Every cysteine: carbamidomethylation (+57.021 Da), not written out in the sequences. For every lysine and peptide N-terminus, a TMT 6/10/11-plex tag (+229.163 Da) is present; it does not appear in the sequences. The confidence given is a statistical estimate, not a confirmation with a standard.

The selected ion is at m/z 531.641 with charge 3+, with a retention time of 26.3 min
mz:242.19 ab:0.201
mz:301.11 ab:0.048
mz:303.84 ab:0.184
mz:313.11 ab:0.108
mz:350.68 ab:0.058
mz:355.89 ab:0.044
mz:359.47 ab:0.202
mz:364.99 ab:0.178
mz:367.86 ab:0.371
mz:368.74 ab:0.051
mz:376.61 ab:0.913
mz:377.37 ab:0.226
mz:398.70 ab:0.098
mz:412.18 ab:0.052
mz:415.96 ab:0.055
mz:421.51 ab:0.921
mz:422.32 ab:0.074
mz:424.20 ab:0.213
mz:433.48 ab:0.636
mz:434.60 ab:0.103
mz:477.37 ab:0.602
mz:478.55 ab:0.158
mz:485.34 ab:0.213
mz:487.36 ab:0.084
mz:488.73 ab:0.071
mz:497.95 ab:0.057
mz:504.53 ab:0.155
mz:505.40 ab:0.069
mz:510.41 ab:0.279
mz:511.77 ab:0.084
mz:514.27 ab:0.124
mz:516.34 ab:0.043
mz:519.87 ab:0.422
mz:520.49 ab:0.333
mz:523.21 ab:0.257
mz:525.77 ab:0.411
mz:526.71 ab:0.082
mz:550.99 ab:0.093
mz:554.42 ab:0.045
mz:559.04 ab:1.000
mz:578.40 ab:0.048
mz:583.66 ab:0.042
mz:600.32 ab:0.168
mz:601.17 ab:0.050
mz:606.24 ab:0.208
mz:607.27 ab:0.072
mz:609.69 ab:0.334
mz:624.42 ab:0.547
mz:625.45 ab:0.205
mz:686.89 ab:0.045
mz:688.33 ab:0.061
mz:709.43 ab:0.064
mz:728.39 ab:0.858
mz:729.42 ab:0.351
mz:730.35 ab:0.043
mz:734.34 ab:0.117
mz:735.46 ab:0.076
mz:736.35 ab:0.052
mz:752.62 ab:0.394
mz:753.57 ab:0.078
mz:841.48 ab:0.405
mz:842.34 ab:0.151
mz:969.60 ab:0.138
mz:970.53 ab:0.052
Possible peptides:
#1 AADLQIQM(+15.99)TK, 0.99
Calculated mass: 1591.9009 Da
Intensity explained: 64%
Backbone bonds with an ion: 8 of 9
Neutral mass: 1591.901 Da
Peaks accounted for: 559.04 is b8²⁺, 421.51 is b6²⁺, 376.61 is y1 or y4²⁺, 728.39 is b5, 433.48 is y5²⁺, 477.37 is y2, 624.42 is y3, 525.77 is prec-H2O³⁺, 841.48 is b6, 752.62 is y4, 729.42 is b5 isotope, 609.69 is b9²⁺, 485.34 is b7²⁺, 625.45 is y3 isotope, 364.99 is b5²⁺, 600.32 is b4, 478.55 is y2 isotope, 842.34 is b6 isotope, 969.60 is b7, 487.36 is b3, 753.57 is y4 isotope, 970.53 is b7 isotope, 601.17 is b4 isotope, 301.11 is b1, 355.89 is b5-H2O²⁺

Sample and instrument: The study covers Homo sapiens and Mus musculus. Sample details: material: sorted blood reticulocytes; method: TMT multiplexed, SPS-MS3 with FAIMS; fraction: BPRP fraction 09. The proteins were cleaved with trypsin. Frag. method: CID. The fragment scans are low resolution (about ±0.5 m/z).